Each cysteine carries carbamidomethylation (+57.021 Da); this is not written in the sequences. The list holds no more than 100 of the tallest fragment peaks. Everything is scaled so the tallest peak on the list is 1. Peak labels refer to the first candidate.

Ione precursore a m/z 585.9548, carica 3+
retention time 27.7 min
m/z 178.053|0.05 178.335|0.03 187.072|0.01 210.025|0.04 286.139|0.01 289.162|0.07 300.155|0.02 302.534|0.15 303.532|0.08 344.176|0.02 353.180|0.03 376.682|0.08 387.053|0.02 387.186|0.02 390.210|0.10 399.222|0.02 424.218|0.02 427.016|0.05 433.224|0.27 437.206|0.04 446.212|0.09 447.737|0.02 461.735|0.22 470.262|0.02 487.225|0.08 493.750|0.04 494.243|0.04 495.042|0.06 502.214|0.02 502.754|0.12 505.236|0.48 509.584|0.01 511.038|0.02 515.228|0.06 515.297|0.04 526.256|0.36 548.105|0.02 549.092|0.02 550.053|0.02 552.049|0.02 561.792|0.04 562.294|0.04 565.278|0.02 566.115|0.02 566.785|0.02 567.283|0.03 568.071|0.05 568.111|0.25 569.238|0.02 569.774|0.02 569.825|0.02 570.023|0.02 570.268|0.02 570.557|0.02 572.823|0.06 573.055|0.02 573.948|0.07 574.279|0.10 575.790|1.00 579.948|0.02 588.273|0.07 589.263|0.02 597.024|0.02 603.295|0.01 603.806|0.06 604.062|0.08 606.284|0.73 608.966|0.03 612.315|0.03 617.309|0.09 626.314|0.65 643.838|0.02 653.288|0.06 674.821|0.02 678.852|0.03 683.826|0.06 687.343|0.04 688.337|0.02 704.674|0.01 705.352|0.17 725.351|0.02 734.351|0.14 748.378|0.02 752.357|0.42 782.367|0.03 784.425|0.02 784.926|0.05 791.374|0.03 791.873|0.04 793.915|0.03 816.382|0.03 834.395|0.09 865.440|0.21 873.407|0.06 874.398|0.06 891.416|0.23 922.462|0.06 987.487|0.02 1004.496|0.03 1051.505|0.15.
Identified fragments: 289.16: y2; 390.21: y3; 505.24: y4; 606.28: y5; 705.35: y6; 353.18: y6^2+; 834.40: y7; 891.42: y8; 446.21: y8^2+; 1004.50: y9; 502.75: y9^2+; 653.29: b6; 752.36: b7; 376.68: b7^2+; 865.44: b8; 433.22: b8^2+; 922.46: b9; 461.74: b9^2+; 1051.51: b10; 526.26: b10^2+; 575.79: b11^2+; 626.31: b12^2+; 683.83: b13^2+; 734.35: b14^2+; 791.37: b15^2+; 487.23: y4-H2O; 588.27: y5-H2O; 589.26: y5-NH3; 687.34: y6-H2O; 344.18: y6-H2O^2+; 816.38: y7-H2O; 873.41: y8-H2O; 437.21: y8-H2O^2+; 493.75: y9-H2O^2+; 494.24: y9-NH3^2+; 424.22: b8-H2O^2+; 566.79: b11-H2O^2+; 617.31: b12-H2O^2+; 674.82: b13-H2O^2+; 725.35: b14-H2O^2+; 782.37: b15-H2O^2+; 579.95: parent-H2O^3+; 187.07: internal-GE; 286.14: internal-GEV; 300.16: internal-IGE; 387.19: internal-LDSA; 399.22: internal-VIGE; 791.87: b15^2+ isotope
Peptide call: HELDSAVIGEVTDTNR (confidence 99%)
Molecular formula: C72H118N22O29
Theoretical neutral mass: 1754.8435 Da
Cleavages seen: 10 of 15
Protein match: Phosphoribosylformylglycinamidine synthase subunit PurL (purL, P65900)
Position in protein: 341-356

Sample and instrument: Sample organism: Staphylococcus aureus. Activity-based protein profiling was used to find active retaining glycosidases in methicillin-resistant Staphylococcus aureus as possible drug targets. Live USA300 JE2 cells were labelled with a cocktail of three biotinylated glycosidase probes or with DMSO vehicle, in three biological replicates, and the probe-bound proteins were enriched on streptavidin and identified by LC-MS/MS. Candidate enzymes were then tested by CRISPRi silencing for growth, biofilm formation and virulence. Sample details: strain: USA300 JE2; material: cells; medium: tryptic soy agar with 100 mM MgCl2; time: 24 h growth; extract: streptavidin enrichment of probe-labelled proteins. Protein cleavage by trypsin. Spectra were acquired by CID fragmentation; the instrument was LTQ Orbitrap.